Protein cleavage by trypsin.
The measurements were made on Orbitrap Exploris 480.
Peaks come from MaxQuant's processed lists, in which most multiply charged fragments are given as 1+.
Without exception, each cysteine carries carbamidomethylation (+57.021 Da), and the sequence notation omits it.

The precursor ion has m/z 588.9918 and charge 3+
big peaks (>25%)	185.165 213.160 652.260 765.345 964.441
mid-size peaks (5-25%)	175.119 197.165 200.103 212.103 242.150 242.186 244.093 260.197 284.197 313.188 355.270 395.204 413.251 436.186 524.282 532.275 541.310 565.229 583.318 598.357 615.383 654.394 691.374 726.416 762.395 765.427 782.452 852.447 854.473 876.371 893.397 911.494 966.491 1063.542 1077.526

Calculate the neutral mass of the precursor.
1763.954 Da, found by subtracting 1.00728 from the m/z and multiplying the difference by 3.

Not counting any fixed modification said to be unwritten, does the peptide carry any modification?
Yep: oxidation on H12.

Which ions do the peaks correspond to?
242.19,b2
260.20,y2
355.27,b3
395.20,int. IQH[Oxidation]
413.25,y3
524.28,y4-NH3
541.31,y4
583.32,prec-NH3^3
598.36,b5
654.39,y5
726.42,b6
762.40,y12^2
765.43,y6-NH3
782.45,y6
854.47,b7
911.49,y7
966.49,b8-NH3

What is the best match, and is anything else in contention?
KLIQDQQEQIQH[Oxidation]LK [strong]

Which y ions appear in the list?
y2, y3, y4, y5, y6, y7 and y12.